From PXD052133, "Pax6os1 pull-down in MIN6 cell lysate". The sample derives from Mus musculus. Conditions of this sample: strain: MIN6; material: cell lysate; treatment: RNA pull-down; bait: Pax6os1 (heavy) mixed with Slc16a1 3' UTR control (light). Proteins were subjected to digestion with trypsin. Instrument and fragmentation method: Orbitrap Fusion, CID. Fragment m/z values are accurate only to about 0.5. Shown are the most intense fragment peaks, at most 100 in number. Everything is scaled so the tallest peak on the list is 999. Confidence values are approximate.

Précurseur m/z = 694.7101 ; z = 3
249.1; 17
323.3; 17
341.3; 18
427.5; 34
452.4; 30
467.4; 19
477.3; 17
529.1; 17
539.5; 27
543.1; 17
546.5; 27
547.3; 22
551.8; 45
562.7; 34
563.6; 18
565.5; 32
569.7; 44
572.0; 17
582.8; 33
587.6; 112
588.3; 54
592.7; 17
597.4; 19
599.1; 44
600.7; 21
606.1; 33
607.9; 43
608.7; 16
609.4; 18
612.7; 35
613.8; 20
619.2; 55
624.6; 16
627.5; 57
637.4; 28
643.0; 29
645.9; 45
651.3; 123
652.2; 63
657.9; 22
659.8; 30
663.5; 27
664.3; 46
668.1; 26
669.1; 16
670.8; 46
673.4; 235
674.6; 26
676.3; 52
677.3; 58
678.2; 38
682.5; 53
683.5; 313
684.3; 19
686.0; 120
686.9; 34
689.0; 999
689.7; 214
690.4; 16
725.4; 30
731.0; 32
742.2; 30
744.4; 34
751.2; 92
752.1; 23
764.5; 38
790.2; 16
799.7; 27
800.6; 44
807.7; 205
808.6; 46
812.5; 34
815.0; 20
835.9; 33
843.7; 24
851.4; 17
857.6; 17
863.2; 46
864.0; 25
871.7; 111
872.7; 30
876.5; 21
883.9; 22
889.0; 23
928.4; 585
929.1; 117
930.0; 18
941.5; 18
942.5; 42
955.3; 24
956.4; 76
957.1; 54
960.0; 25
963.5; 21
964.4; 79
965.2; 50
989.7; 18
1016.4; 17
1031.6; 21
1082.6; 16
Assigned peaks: 725.4 y_6, 812.5 y_7 +S, 651.3 y_11^2, 751.2 y_13^2 +QA, 807.7 y_14^2 +L, 871.7 y_15^2 +Q, 928.4 y_16^2 +L, 689.0 precursor-18^3
Leading candidate: QVLQLQASHK[Label:13C(6)15N(2)]ESEEALQK[Label:13C(6)15N(2)], secure, 99%
Elemental formula: C76[13C]12H148N22[15N]4O31
Calculated monoisotopic mass: 2081.1088 Da
Backbone bonds with an ion: 7 of 17
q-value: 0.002
Stretches of unproven order: Q1-V2, Q6-A7, S8-E11, E13-K18